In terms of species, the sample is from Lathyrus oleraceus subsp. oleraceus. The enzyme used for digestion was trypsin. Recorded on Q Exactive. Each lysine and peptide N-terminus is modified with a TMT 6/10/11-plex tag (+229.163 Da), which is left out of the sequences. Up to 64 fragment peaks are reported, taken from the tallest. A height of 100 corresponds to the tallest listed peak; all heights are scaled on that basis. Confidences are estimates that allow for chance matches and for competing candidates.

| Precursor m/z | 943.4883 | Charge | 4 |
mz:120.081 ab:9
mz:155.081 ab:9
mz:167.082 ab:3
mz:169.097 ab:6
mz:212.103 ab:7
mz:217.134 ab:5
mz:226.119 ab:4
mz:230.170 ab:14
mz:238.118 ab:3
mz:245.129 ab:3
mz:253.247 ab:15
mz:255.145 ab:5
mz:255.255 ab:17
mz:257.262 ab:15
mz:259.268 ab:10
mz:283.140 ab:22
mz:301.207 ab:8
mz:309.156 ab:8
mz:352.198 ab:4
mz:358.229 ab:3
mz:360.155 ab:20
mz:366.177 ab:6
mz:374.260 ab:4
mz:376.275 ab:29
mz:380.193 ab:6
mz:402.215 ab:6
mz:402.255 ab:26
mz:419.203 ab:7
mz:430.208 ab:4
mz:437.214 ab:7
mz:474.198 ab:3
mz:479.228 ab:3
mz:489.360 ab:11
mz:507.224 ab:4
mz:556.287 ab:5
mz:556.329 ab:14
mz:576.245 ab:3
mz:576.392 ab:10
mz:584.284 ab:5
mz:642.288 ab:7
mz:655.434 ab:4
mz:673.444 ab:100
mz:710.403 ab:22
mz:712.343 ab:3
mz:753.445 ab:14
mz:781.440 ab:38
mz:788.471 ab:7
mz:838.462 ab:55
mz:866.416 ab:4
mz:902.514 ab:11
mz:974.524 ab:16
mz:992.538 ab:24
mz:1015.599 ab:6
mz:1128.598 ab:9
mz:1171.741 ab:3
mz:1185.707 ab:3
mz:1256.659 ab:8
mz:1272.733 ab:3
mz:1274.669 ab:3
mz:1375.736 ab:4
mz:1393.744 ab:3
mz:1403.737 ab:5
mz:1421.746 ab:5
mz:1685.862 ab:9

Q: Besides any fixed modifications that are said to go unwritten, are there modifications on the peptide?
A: No, none.

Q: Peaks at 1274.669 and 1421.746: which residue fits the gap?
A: The separation is 147.077, consistent with phenylalanine (F) at residue mass 147.068.

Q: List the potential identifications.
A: ATPGPGAGPGPGAGFPANPFDFSAMSGLLNDPSIK, 0.99

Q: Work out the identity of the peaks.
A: 120.081 -> immonium F; 155.081 -> internal-PG; 169.097 -> internal-PA; 212.103 -> internal-NP; 217.134 -> internal-FP-CO; 226.119 -> internal-PGA; 230.170 -> intact tag; 245.129 -> internal-FP; 283.140 -> internal-PAN; 301.207 -> b1; 309.156 -> internal-PGPG; 360.155 -> internal-PFD; 374.260 -> a2; 376.275 -> y1; 380.193 -> internal-PANP; 402.255 -> b2; 430.208 -> internal-FPAN; 437.214 -> internal-PGPGAG; 474.198 -> internal-NPFD; 489.360 -> y2; 507.224 -> internal-PFDF; 556.329 -> b4; 576.392 -> y3; 642.288 -> internal-PANPFD; 655.434 -> y4-H2O; 673.444 -> y4; 710.403 -> b6; 753.445 -> a7; 781.440 -> b7; 788.471 -> y5; 838.462 -> b8; 902.514 -> y6; 974.524 -> b10-H2O; 992.538 -> b10; 1015.599 -> y7; 1128.598 -> b12-H2O; 1185.707 -> y9; 1256.659 -> b14-H2O; 1272.733 -> y10; 1274.669 -> b14; 1393.744 -> a15; 1403.737 -> b15-H2O; 1421.746 -> b15; 1685.862 -> b18-H2O

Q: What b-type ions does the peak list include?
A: b1, b2, b4, b6, b7, b8, b10, b14 and b15.

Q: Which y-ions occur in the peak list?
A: y1, y2, y3, y4, y5, y6, y7, y9 and y10.